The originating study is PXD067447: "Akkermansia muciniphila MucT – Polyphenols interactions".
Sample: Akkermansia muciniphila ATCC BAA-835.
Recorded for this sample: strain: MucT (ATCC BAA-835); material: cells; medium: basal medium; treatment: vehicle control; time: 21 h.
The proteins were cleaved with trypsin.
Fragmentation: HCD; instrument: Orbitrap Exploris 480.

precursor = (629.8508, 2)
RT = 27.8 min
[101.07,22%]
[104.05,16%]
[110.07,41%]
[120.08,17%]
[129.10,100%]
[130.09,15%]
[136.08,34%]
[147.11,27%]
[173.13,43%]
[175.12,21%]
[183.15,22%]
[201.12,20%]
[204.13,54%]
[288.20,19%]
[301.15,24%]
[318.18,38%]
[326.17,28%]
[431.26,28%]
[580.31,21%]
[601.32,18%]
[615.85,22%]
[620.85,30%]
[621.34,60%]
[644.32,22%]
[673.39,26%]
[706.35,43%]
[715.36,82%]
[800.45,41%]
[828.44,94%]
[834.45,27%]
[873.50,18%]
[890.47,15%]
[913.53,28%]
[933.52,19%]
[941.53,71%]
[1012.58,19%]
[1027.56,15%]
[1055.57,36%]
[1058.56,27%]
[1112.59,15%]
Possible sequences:
1) RAECLAAILNGK (99%)
Modifications: none | Molecular formula: C53H95N17O16S | Monoisotopic mass: 1257.6863 Da | Precursor error: +0.6 ppm | Intensity explained: 58% | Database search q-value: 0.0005 | Species: Akkermansia muciniphila | Residues the ladder does not order: R1-A6
Annotated peaks: 147.11 -> y1 | 204.13 -> y2 | 318.18 -> y3 | 431.26 -> y4 | 644.32 -> b6 | 715.36 -> b7 | 828.44 -> b8 | 941.53 -> b9 | 1055.57 -> b10 | 1112.59 -> b11 | 129.10 -> y1-H2O | 130.09 -> y1-NH3 | 301.15 -> y3-NH3 | 800.45 -> a8 | 913.53 -> a9 | 620.85 -> p-H2O++ | 621.34 -> p-NH3++